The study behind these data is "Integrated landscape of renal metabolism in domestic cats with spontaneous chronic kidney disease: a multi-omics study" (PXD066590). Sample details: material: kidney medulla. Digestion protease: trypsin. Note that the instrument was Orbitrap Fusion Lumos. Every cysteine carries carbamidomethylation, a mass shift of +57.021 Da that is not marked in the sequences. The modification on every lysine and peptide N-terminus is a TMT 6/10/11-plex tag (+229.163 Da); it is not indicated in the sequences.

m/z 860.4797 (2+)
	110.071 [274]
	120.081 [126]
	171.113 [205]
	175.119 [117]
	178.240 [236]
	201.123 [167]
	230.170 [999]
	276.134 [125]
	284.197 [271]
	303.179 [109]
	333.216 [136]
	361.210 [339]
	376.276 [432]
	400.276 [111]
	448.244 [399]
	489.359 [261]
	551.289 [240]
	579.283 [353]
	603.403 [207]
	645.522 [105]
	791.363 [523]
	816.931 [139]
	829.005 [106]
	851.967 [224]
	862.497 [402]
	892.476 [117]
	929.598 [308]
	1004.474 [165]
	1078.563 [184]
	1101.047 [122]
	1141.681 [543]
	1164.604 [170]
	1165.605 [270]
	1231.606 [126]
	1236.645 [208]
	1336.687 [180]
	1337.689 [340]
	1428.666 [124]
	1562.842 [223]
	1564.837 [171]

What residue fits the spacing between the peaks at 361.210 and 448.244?
The spacing comes out at 87.034. That corresponds to serine (S), residue mass 87.032.

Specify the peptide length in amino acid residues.
11 amino acid residues.

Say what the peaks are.
376.28 (y1); 489.36 (y2); 603.40 (y3); 929.60 (y6); 1141.68 (y8); 361.21 (b1); 448.24 (b2); 579.28 (b3); 791.36 (b5); 1004.47 (b7); 1231.61 (b9); 333.22 (a1); 551.29 (a3); 851.97 (prec-NH3++); 230.17 (whole tag)

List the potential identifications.
MSMPDVNLNLK
Probability: 99%
Other candidates: nothing close